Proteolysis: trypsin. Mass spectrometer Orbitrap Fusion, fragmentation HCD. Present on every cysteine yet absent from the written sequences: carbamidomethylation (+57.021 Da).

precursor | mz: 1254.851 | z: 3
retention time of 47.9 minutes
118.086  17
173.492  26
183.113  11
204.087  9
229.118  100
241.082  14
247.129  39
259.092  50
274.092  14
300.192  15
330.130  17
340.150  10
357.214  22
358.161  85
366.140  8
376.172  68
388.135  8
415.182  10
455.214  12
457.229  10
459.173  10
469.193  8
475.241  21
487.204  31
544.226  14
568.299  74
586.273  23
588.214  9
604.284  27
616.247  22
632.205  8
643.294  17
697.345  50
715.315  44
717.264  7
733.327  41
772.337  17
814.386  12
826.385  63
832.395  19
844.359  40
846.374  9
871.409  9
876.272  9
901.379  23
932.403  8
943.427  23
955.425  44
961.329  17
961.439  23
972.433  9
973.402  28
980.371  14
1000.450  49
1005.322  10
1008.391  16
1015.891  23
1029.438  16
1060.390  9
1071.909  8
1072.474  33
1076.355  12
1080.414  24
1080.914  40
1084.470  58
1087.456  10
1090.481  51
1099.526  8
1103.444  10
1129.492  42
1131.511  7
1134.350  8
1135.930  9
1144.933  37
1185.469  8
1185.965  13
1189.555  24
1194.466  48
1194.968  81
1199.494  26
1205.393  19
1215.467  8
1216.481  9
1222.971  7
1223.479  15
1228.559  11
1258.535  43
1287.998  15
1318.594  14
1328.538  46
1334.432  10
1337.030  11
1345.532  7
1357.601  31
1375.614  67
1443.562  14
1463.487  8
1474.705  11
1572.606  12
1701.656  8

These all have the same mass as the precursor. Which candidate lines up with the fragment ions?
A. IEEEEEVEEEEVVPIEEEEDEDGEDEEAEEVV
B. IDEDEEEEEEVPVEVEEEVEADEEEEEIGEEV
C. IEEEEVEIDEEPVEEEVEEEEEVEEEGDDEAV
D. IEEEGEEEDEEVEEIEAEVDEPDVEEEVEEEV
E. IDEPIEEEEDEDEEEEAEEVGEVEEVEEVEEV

Option E, IDEPIEEEEDEDEEEEAEEVGEVEEVEEVEEV. The counts of b and y ions that match are 2 for A, 6 for B, 1 for C, 7 for D and 25 for E.

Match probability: 0.99
Marked peaks: 118.086 is y1 | 229.118 is b2 | 241.082 is int(EE-18) | 247.129 is y2 | 259.092 is int(EE) | 330.130 is int(EEA) | 340.150 is b3-18 | 358.161 is b3 | 376.172 is y3 | 388.135 is int(EEE) | 415.182 is int(EEVG) | 455.214 is b4 | 457.229 is y4-18 | 459.173 is int(EEEA) | 475.241 is y4 | 487.204 is int(EVEE) | 568.299 is b5 | 586.273 is y5-18 | 604.284 is y5 | 697.345 is b6 | 715.315 is y6-18 | 733.327 is y6 | 814.386 is y7-18 | 826.385 is b7 | 832.395 is y7 | 943.427 is y8-18 | 955.425 is b8 | 961.439 is y8 | 1072.474 is y9-18 | 1084.470 is b9 | 1090.481 is y9 | 1189.555 is y10 | 1199.494 is b10 | 1318.594 is y11 | 1328.538 is b11 | 1357.601 is y12-18 | 1375.614 is y12 | 1443.562 is b12 | 1572.606 is b13 | 1701.656 is b14